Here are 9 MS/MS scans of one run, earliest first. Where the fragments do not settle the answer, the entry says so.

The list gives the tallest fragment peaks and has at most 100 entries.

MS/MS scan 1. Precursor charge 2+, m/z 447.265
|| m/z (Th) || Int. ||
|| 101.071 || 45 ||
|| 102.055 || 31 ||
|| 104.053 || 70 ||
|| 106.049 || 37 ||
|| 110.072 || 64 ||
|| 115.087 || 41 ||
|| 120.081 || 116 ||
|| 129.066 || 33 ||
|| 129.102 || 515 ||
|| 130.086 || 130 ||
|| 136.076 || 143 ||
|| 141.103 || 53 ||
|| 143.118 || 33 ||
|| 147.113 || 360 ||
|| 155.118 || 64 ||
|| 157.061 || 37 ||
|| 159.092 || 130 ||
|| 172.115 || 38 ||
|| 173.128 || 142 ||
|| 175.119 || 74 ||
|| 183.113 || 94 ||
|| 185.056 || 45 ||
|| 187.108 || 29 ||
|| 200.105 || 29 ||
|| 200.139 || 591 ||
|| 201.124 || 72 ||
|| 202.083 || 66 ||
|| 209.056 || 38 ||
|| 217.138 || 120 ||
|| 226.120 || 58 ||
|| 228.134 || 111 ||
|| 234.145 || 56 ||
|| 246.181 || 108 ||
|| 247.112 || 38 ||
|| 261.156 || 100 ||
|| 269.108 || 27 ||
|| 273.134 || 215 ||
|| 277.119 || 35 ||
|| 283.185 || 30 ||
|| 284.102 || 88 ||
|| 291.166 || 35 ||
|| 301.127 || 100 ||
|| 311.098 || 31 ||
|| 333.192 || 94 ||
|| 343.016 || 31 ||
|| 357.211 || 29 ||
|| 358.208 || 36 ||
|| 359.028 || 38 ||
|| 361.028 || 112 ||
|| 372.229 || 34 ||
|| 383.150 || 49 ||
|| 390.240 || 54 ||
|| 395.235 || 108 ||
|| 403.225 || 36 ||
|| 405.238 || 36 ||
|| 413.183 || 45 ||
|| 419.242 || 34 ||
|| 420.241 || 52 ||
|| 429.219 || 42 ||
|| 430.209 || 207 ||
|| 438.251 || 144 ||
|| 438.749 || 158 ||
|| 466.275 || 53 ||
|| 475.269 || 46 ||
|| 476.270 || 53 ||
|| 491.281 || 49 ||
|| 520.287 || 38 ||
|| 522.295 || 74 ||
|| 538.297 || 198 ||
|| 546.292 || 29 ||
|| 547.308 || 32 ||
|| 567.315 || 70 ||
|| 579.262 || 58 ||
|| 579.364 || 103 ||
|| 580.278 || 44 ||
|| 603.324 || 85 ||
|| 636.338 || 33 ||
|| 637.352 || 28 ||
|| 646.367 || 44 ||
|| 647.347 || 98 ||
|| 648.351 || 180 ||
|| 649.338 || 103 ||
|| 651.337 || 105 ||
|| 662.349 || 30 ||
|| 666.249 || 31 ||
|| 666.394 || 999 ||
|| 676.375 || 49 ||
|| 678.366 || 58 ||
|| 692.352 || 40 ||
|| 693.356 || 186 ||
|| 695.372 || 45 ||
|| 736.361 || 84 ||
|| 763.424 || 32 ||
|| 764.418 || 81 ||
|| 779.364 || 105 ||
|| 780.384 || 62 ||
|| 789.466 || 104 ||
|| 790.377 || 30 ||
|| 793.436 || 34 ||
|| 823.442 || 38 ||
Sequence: NISIYRK 75%
Interpreted peaks: 129.102 = y1-H2O; 130.086 = y1-NH3; 136.076 = Imm-Y; 147.113 = y1; 200.139 = a2; 228.134 = b2; 390.240 = y6++; 438.749 = parent-NH3++; 466.275 = y3; 520.287 = internal SIYR; 579.364 = y4; 666.394 = y5

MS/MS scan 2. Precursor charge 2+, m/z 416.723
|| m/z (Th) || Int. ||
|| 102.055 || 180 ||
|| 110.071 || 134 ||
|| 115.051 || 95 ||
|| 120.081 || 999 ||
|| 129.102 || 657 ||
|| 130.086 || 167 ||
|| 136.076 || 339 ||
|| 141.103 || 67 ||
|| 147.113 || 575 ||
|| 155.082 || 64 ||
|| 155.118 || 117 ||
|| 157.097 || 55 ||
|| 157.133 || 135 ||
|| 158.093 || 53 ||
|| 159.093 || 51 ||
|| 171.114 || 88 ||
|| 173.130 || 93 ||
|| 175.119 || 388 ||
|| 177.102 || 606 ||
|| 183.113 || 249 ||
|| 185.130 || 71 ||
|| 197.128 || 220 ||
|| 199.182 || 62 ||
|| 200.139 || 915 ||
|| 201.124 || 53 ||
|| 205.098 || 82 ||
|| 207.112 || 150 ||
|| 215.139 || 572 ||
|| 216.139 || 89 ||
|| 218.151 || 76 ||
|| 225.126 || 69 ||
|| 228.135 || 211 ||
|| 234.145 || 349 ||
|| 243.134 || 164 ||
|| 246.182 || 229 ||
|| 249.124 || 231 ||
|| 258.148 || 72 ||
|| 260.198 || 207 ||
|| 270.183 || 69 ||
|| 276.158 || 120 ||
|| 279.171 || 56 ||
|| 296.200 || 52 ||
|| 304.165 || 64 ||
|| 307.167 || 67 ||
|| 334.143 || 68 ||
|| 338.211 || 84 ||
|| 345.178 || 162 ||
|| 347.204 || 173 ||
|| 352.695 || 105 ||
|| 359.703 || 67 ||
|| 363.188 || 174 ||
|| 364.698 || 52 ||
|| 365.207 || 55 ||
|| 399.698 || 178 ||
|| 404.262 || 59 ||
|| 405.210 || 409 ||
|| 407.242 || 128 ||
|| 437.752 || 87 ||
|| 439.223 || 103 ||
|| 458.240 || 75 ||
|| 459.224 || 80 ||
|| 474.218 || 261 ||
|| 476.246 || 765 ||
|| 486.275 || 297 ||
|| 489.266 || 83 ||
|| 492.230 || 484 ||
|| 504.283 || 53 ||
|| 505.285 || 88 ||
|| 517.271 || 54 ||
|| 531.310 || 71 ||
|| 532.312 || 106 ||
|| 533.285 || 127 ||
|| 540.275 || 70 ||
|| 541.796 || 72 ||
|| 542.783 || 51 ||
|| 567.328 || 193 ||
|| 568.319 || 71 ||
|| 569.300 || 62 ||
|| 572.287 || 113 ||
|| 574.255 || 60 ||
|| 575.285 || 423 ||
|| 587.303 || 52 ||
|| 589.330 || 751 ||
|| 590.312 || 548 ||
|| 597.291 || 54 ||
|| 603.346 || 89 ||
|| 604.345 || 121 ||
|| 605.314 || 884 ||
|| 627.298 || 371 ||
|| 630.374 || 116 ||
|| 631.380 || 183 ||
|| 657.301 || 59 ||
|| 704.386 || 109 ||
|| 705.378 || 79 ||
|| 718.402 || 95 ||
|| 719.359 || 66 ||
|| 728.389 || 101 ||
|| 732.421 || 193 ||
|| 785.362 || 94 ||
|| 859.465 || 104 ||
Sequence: NLIEESK 98%
Cleavages seen: 6 of 6
Order taken from the database: none
Interpreted peaks: 102.055 = Imm-E; 129.102 = y1-H2O; 130.086 = y1-NH3; 147.113 = y1; 200.139 = a2; 228.135 = b2; 234.145 = y2; 345.178 = y3-H2O; 359.703 = y6++; 363.188 = y3; 474.218 = y4-H2O; 492.230 = y4; 587.303 = y5-H2O; 605.314 = y5; 718.402 = y6

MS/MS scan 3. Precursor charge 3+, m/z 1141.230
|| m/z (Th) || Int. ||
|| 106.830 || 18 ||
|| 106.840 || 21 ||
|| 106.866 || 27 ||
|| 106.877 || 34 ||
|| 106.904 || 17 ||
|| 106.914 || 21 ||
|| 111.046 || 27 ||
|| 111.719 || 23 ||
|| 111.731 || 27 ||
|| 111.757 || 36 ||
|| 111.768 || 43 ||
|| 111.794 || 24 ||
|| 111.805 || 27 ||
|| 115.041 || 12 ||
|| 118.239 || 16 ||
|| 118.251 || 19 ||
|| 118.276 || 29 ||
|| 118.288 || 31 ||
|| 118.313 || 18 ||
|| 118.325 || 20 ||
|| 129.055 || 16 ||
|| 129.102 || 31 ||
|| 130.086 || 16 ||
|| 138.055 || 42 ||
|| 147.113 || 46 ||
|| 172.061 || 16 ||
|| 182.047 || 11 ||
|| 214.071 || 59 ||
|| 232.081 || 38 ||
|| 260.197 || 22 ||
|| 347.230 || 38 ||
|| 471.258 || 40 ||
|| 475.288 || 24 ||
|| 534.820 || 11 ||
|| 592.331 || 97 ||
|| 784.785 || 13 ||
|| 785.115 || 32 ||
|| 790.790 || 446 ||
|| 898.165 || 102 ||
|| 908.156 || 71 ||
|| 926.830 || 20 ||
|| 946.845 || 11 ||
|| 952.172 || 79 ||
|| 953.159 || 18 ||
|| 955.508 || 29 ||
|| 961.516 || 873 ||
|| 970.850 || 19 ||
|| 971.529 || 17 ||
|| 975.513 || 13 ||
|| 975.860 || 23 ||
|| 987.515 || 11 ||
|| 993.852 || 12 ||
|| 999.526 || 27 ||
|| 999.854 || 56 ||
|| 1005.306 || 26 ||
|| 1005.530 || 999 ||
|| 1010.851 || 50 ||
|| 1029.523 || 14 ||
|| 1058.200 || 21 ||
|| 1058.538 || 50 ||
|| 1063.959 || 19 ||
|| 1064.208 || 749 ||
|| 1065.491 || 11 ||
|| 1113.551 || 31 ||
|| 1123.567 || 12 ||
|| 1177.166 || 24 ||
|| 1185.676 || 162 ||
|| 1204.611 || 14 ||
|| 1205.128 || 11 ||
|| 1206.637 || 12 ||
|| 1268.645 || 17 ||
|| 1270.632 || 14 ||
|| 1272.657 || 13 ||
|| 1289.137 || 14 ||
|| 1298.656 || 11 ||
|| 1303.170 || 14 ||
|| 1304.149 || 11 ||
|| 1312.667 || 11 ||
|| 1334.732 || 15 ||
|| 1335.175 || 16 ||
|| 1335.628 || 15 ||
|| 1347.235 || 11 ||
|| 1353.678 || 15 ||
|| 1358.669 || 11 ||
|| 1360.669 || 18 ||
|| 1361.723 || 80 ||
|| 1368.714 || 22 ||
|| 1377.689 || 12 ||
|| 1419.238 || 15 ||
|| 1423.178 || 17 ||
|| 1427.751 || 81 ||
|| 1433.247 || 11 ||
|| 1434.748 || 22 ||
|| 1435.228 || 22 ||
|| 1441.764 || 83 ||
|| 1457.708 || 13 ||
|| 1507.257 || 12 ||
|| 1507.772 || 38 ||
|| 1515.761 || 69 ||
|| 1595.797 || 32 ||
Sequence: unknown

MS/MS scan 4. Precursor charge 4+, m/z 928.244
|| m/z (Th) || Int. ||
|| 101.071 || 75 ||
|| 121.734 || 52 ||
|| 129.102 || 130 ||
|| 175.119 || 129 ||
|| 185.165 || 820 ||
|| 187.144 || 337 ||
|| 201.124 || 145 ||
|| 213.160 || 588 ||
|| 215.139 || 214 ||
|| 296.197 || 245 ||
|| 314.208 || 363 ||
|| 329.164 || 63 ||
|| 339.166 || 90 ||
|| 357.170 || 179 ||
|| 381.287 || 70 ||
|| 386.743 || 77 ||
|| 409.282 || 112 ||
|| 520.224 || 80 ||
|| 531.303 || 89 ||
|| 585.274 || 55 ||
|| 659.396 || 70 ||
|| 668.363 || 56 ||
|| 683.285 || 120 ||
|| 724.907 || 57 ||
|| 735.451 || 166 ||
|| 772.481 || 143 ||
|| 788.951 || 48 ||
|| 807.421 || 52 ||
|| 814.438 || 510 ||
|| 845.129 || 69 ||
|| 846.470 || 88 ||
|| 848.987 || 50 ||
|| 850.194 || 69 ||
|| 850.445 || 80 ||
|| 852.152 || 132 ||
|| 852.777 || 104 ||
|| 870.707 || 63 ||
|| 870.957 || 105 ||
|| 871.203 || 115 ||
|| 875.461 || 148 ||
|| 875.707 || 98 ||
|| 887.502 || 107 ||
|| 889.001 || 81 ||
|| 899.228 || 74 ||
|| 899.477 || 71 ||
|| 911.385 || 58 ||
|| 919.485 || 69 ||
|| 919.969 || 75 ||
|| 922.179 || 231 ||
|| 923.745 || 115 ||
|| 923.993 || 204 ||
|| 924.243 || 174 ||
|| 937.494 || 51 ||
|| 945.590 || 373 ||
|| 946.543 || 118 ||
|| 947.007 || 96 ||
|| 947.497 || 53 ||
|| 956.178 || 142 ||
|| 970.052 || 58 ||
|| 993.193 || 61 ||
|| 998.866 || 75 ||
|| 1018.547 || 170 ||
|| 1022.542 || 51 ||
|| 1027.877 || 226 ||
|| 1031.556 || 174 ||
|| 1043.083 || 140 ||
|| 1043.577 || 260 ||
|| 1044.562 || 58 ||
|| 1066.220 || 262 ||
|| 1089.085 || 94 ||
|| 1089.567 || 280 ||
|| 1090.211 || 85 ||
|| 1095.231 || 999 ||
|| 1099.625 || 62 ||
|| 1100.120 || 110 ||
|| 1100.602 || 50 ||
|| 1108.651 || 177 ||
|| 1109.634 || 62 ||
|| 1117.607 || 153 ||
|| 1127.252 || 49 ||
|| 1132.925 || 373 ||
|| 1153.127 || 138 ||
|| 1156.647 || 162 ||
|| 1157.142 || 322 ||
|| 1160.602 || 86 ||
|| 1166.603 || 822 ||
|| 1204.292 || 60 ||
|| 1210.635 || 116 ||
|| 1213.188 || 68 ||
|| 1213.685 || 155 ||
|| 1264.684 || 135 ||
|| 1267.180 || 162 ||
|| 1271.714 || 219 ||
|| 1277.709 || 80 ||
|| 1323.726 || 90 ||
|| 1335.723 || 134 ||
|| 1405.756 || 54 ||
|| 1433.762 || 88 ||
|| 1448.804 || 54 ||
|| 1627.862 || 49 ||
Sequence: unknown

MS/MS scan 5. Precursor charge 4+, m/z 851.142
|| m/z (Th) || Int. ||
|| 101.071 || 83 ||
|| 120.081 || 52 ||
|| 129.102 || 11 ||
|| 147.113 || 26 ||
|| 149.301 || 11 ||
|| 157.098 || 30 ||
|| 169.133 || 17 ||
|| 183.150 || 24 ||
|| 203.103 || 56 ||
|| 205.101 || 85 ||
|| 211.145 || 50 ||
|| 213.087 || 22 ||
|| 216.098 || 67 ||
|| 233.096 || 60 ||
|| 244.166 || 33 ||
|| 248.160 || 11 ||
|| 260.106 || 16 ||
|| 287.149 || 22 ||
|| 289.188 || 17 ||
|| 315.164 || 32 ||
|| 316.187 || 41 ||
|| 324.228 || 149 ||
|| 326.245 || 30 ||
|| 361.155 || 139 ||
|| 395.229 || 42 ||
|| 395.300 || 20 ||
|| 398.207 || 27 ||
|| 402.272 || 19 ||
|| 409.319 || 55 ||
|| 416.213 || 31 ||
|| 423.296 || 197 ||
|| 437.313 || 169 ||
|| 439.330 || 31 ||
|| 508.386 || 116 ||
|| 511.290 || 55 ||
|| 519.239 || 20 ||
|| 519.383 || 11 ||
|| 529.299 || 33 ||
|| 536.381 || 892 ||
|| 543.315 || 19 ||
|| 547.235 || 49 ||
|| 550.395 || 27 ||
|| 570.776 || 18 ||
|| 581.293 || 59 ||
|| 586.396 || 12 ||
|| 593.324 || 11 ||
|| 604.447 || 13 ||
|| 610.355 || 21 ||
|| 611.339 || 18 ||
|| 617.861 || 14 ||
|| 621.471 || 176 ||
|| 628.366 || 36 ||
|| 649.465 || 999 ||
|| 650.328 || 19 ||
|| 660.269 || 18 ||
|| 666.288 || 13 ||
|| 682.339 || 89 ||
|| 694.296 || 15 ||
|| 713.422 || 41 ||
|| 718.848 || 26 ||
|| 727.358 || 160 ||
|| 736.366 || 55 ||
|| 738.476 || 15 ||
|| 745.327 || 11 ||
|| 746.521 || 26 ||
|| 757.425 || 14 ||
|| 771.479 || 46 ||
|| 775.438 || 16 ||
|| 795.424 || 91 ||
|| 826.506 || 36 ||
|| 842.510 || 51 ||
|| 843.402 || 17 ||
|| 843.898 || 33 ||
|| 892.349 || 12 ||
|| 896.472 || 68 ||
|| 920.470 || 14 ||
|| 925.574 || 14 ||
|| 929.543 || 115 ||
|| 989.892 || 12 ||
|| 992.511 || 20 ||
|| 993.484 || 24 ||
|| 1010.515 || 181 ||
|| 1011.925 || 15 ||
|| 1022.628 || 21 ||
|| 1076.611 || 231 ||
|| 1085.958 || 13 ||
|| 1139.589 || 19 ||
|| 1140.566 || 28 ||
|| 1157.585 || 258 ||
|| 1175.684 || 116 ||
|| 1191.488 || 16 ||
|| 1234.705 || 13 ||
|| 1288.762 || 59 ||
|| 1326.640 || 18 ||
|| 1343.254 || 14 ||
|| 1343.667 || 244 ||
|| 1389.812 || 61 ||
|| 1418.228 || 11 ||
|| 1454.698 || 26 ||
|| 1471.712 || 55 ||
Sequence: no reliable match

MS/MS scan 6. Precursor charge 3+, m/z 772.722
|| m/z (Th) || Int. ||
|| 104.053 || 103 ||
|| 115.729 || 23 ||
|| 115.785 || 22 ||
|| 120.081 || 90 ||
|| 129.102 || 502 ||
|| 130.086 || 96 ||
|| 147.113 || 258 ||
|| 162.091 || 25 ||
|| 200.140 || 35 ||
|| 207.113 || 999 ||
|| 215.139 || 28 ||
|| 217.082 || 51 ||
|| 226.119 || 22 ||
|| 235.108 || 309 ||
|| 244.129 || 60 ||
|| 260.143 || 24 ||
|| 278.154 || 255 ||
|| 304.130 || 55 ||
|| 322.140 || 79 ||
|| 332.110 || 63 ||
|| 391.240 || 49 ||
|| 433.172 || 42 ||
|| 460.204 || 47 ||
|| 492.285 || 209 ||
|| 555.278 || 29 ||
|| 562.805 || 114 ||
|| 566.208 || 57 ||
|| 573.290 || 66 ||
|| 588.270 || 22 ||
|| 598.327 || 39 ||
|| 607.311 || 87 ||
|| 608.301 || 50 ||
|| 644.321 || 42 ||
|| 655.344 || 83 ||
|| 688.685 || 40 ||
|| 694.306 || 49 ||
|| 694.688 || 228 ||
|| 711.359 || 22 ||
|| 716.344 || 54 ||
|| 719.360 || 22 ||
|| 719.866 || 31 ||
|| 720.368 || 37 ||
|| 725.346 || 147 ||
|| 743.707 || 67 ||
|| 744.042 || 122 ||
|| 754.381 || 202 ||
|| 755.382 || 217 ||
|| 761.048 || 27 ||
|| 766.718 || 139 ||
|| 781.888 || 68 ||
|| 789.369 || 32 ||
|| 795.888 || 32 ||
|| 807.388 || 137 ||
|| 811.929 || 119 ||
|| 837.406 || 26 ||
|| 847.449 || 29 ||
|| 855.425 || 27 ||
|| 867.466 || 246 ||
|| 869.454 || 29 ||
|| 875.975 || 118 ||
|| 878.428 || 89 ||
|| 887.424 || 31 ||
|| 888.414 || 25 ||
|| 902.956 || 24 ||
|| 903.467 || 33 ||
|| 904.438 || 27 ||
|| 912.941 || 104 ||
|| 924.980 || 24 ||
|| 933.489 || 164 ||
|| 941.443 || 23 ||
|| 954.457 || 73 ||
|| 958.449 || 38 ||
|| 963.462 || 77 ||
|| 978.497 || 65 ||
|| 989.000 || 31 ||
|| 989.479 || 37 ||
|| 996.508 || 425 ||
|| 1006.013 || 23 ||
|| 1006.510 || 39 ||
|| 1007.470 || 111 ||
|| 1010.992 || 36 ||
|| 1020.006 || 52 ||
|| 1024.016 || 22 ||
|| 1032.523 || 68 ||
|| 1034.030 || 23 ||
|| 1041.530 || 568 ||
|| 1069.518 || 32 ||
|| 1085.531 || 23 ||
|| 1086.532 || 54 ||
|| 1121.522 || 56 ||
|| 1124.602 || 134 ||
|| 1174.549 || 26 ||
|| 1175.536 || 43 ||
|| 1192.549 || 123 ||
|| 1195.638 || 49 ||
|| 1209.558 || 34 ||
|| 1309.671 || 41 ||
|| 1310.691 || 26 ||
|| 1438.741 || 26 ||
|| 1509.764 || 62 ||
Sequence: unknown

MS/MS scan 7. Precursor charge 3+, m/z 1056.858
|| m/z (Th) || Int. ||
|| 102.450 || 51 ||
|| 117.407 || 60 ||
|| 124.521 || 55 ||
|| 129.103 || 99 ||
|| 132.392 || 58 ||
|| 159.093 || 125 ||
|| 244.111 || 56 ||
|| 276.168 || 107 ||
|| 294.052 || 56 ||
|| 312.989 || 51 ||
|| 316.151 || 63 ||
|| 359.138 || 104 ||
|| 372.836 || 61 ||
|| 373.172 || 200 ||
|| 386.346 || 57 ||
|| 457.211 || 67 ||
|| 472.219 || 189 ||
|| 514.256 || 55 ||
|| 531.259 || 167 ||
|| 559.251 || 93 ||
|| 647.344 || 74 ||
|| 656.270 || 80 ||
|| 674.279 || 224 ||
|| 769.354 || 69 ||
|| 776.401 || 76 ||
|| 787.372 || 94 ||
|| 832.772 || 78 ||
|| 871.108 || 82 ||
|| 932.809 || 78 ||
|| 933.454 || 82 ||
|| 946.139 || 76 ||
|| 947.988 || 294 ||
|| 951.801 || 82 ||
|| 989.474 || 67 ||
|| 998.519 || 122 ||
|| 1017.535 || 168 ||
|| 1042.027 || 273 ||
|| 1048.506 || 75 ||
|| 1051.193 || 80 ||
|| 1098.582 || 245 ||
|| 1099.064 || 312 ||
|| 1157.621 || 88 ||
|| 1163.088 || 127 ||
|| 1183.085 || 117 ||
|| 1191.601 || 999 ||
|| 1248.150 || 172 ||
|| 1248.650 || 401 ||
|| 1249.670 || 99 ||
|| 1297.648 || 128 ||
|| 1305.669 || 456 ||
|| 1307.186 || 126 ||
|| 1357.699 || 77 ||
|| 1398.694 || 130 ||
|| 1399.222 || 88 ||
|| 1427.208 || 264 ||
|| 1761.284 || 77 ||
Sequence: none found

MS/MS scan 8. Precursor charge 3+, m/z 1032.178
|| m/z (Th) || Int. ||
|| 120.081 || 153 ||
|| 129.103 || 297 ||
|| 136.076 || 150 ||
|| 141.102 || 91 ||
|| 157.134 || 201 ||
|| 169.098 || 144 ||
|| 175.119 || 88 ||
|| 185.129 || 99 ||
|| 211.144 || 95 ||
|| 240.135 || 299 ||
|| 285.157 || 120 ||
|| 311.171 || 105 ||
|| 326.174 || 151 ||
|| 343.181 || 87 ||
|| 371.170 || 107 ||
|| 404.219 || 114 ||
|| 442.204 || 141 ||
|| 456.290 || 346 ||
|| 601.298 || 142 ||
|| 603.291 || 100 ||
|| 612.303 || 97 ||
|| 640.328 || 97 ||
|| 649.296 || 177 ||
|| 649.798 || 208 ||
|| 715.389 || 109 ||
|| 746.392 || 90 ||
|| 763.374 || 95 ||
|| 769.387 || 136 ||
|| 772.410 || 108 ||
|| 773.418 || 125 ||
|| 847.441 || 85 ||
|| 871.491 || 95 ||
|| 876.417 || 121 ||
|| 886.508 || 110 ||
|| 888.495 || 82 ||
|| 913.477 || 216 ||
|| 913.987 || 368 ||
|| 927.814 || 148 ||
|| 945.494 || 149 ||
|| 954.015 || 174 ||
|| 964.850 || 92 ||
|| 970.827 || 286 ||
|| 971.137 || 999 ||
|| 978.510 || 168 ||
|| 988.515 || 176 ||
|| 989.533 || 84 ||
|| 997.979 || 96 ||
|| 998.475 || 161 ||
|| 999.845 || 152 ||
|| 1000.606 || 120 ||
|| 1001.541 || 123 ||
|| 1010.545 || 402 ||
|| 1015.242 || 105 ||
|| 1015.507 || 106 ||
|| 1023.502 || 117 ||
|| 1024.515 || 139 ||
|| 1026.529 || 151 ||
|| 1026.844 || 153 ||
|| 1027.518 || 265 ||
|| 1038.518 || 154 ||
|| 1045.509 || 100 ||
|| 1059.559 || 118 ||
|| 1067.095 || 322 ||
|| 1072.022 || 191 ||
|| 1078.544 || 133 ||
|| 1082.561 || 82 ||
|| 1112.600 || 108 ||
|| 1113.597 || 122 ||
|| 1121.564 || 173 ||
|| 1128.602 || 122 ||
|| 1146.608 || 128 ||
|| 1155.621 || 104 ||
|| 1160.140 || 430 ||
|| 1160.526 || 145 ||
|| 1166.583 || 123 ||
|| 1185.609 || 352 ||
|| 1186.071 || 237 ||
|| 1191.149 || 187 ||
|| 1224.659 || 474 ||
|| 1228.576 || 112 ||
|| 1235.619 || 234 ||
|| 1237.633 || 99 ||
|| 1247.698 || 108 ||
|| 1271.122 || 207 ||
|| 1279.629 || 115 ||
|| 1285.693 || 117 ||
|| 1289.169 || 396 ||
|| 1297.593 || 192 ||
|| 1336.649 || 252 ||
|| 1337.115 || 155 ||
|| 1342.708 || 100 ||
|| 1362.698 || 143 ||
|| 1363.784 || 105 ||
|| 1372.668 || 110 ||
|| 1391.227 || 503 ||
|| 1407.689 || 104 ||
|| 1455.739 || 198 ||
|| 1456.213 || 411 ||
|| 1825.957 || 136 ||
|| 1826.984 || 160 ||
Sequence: AIPAAMAVEVFHNFSLVHDDIMDDAPLR 75%
Interpreted peaks: 120.081 = Imm-F; 157.134 = a2; 175.119 = y1; 185.129 = b2; 456.290 = y4; 649.296 = y11++; 649.798 = y11++ M+1; 997.979 = y17++; 998.475 = y17++ M+1; 1045.509 = y9; 1082.561 = b11-H2O; 1160.526 = y10; 1237.633 = b12; 1297.593 = y11

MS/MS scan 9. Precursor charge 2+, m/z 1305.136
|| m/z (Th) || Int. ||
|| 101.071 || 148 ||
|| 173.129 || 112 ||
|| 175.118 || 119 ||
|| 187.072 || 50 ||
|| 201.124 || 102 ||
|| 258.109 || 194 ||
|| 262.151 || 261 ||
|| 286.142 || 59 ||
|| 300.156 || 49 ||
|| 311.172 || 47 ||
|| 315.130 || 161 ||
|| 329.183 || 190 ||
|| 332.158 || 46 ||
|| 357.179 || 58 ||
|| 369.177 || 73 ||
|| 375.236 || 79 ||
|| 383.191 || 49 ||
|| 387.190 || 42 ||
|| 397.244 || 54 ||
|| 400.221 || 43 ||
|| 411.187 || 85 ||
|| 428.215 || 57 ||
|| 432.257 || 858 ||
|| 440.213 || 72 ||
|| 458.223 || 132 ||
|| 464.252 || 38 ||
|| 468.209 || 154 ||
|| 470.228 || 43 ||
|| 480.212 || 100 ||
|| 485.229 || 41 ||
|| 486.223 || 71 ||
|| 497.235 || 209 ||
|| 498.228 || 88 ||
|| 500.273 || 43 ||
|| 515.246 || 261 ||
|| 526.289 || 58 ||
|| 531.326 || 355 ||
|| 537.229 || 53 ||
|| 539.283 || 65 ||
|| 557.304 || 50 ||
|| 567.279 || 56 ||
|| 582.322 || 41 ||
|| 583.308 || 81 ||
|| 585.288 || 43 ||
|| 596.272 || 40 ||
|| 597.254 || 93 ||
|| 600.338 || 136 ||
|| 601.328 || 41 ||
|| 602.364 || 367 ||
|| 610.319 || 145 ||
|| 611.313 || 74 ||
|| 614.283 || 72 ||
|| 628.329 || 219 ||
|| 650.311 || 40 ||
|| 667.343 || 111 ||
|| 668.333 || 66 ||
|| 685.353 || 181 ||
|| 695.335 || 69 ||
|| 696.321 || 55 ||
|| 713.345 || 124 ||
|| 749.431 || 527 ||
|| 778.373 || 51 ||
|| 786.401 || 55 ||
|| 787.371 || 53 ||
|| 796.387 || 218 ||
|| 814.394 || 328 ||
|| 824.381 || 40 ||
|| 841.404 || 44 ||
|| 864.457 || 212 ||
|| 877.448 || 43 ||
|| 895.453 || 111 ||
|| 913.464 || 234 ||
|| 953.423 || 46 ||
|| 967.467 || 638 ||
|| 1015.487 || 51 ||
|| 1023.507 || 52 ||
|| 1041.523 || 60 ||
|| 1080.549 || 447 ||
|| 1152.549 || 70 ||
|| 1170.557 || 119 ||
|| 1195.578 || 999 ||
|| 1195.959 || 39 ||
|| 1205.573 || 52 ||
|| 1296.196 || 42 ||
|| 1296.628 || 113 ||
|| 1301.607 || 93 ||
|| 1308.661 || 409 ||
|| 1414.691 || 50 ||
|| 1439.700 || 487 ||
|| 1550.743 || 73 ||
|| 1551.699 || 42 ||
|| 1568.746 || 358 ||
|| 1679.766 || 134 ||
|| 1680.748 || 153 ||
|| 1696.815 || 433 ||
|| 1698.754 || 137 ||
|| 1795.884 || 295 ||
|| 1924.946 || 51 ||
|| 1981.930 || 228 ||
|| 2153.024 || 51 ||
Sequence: no confident match

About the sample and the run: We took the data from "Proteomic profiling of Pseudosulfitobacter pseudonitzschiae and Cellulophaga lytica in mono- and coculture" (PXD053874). The study covers Cellulophaga lytica and Pseudosulfitobacter pseudonitzschiae. Conditions of this sample: material: cells from agar colonies; medium: RMAR agar (1.2% agar). Digest: trypsin. MS/MS on Orbitrap Exploris 480, fragmentation by HCD.